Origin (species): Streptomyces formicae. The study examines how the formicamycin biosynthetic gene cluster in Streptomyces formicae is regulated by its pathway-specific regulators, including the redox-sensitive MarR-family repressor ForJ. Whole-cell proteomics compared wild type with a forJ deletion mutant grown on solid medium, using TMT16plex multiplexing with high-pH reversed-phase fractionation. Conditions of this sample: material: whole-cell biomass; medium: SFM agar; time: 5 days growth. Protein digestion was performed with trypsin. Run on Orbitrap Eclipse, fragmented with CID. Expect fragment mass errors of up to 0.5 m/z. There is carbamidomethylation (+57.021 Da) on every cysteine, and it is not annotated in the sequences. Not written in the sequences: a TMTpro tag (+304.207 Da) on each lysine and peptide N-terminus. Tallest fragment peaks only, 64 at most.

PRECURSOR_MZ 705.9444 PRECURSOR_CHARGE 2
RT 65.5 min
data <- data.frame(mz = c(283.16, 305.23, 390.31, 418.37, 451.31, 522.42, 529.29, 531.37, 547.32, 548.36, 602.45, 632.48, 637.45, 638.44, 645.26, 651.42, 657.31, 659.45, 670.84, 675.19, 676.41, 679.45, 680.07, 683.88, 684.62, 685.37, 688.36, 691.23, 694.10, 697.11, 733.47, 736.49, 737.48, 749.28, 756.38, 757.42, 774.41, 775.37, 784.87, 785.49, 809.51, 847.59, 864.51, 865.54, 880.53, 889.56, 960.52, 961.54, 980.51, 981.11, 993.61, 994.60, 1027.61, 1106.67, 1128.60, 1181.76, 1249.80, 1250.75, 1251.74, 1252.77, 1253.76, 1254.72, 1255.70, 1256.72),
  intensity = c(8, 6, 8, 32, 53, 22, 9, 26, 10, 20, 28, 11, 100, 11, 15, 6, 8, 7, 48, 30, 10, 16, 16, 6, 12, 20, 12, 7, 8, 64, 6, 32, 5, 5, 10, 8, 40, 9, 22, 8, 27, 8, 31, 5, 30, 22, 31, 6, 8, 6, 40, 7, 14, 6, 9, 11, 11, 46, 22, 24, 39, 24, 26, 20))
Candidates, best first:
1. LLATGEAK (secure, 98%)
Elemental formula: C51[13C]14H113N11[15N]4O18
Calculated monoisotopic mass: 1409.8739 Da
Precursor error: +0.2 ppm
Matched intensity: 32%
Cleavages seen: 6 of 7
Organism: Streptomyces formicae
Stretches of unproven order: T4-G5
Peaks accounted for: 390.31 (a(1)) | 418.37 (b(1)) | 451.31 (y(1)) | 522.42 (y(2)) | 531.37 (b(2)) | 602.45 (b(3)) | 651.42 (y(3)) | 697.11 (precursor-H2O++) | 809.51 (y(5)) | 880.53 (y(6)) | 889.56 (b(6)) | 960.52 (b(7)) | 961.54 (b(7) iso1) | 993.61 (y(7)) | 994.60 (y(7) iso1)